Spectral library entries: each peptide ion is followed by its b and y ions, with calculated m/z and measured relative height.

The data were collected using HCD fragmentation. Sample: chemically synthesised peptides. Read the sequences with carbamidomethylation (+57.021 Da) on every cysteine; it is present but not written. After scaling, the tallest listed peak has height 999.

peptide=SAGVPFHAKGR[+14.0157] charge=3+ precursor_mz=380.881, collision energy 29
159.076	230 b2
189.135	150 y1
216.098	150 b3
246.156	50 y2
291.677	519 y5 2+
365.211	190 y6 2+
374.251	110 y3
413.738	999 y7 2+
445.288	320 y4
463.272	50 y8 2+
491.783	70 y9 2+
582.347	310 y5
729.415	120 y6
826.468	170 y7

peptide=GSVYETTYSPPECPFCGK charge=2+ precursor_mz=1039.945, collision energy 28
204.134	40 y2
244.129	40 b3
364.165	30 y3
407.193	20 b4
536.235	30 b5
546.236	30 y9 2+
608.286	180 y5
637.283	40 b6
738.330	20 b7
768.317	100 y6
901.394	30 b8
988.426	70 b9
994.412	90 y8
1091.465	999 y9
1178.497	460 y10
1341.560	140 y11
1442.608	80 y12
1543.656	60 y13
1672.698	10 y14

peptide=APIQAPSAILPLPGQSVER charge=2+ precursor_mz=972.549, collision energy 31
169.097	187 b2
175.119	83 y1
282.181	125 b3
410.240	666 b4
481.277	552 b5
490.262	42 y4
578.330	21 b6
665.362	62 b7
675.342	21 y6
732.414	42 y14 2+
736.399	94 b8
772.395	364 y7
849.483	104 b9
885.479	31 y8
937.031	10 y18 2+
962.567	94 b10
982.532	989 y9
1095.616	385 y10
1172.704	31 b12
1208.700	177 y11
1279.737	62 y12
1366.769	83 y13
1463.822	999 y14
1534.859	219 y15

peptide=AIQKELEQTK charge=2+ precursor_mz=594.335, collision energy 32
147.113	200 y1
185.128	320 b2
248.160	280 y2
313.187	200 b3
376.219	140 y3
438.245	120 y7 2+
502.275	320 y8 2+
505.262	240 y4
558.817	200 y9 2+
570.325	120 b5
618.346	400 y5
683.409	100 b6
747.388	899 y6
812.451	120 b7
875.483	999 y7
940.510	60 b8
1003.542	599 y8

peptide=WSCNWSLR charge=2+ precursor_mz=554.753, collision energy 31
175.119	170 y1
274.119	90 b2
288.203	120 y2
375.235	410 y3
418.198	40 y6 2+
548.192	20 b4
561.314	250 y4
675.357	340 y5
835.388	679 y6
922.420	999 y7

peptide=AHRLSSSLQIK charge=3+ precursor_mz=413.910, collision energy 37
147.113	999 y1
183.106	260 b3 2+
209.103	430 b2
239.648	70 b4 2+
260.197	440 y2
283.164	150 b5 2+
326.680	110 b6 2+
365.204	340 b3
370.196	390 b7 2+
381.721	10 y7 2+
388.255	100 y3
426.738	110 b8 2+
478.288	70 b4
501.340	100 y4
516.314	80 y9 2+
547.309	50 b10 2+
565.320	120 b5
584.844	70 y10 2+
588.372	110 y5
652.353	120 b6
675.404	60 y6
739.385	500 b7
762.436	30 y7
852.469	260 b8
980.527	80 b9

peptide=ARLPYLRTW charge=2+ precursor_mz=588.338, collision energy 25
205.097	410 y1
228.146	519 b2
306.145	320 y2
341.230	280 b3
418.227	260 y6 2+
435.769	819 b7 2+
462.246	90 y3
474.769	240 y7 2+
486.293	460 b8 2+
552.819	90 y8 2+
575.330	100 y4
714.430	210 b6
738.393	80 y5
835.446	999 y6
948.530	739 y7

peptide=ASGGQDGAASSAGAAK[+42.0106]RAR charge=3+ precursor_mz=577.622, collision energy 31
159.076	80 b2
175.119	10 y1
273.119	30 b4
386.233	10 y7 2+
401.178	30 b5
421.751	10 y8 2+
465.267	40 y9 2+
508.783	170 y10 2+
516.205	20 b6
544.302	420 y11 2+
579.821	180 y12 2+
608.331	849 y13 2+
665.845	999 y14 2+
729.874	210 y15 2+
758.385	250 y16 2+
778.874	30 b18 2+
786.896	659 y17 2+
830.411	100 y18 2+

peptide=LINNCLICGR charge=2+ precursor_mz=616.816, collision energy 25
175.119	60 y1
227.175	430 b2
232.140	170 y2
341.218	110 b3
389.689	30 y6 2+
392.171	509 y3
446.710	30 y7 2+
455.261	70 b4
503.731	370 y8 2+
505.255	370 y4
560.273	120 y9 2+
615.292	100 b5
618.339	330 y5
728.376	50 b6
778.370	250 y6
841.460	30 b7
892.413	280 y7
1006.456	999 y8
1119.540	30 y9

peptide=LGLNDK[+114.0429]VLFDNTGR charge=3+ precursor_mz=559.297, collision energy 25
171.113	60 b2
232.140	40 y2
284.197	30 b3
333.188	50 y3
355.167	140 y6 2+
378.206	30 b6 2+
398.240	40 b4
411.709	120 y7 2+
427.740	50 b7 2+
447.231	200 y4
484.282	60 b8 2+
513.267	60 b5
557.816	20 b9 2+
562.258	539 y5
582.312	40 y9 2+
615.330	20 b10 2+
639.826	60 y10 2+
696.847	140 y11 2+
709.326	999 y6
753.389	60 y12 2+
755.405	110 b6
781.900	260 y13 2+
822.410	430 y7
854.473	410 b7
921.479	60 y8
967.557	140 b8

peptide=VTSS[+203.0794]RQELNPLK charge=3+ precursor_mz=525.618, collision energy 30
147.113	490 y1
201.123	190 b2
260.197	80 y2
357.250	999 y3
471.293	140 y4
584.377	120 y5
841.478	30 y7